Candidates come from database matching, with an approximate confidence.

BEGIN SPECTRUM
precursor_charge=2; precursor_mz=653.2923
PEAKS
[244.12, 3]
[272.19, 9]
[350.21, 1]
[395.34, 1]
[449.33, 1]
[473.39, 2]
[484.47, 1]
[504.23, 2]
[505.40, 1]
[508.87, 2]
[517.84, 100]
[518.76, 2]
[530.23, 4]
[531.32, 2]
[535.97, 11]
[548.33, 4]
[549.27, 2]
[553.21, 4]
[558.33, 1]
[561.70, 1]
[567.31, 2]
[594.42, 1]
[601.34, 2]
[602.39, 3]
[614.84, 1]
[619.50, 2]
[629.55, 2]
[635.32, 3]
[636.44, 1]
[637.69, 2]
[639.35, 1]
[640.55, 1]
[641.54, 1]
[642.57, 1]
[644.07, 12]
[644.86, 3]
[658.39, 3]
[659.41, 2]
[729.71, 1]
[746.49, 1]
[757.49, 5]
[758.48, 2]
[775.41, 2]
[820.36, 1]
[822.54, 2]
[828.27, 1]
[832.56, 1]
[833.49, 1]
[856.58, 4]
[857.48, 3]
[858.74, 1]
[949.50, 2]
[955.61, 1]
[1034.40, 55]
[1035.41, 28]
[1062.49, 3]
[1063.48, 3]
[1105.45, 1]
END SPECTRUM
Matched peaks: [(244.12, "a3"), (272.19, "b3"), (508.87, "y9-H2O++"), (517.84, "y9++"), (553.21, "b6-H2O"), (644.07, "prec-H2O++"), (757.49, "b7"), (758.48, "b7 isotope"), (1034.40, "y9"), (1035.41, "y9 isotope")]
Interpretation: DGVPDSWMEAAK [90%]
Mods: none; Formula: C56H84N14O20S; Calculated monoisotopic mass: 1304.5707 Da; Error: -0.5 ppm; Share of listed intensity explained: 69%; Bond coverage: 2 of 11; Neutral mass: 1304.570 Da; Residues the ladder does not order: D1-V3, P4-W7, M8-K12

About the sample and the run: Organisms in this study: Bathymodiolus thermophilus and Bathymodiolus azoricus. Sample conditions: material: gill tissue. Cleavage enzyme: trypsin. Fragment tolerance: 0.5 m/z.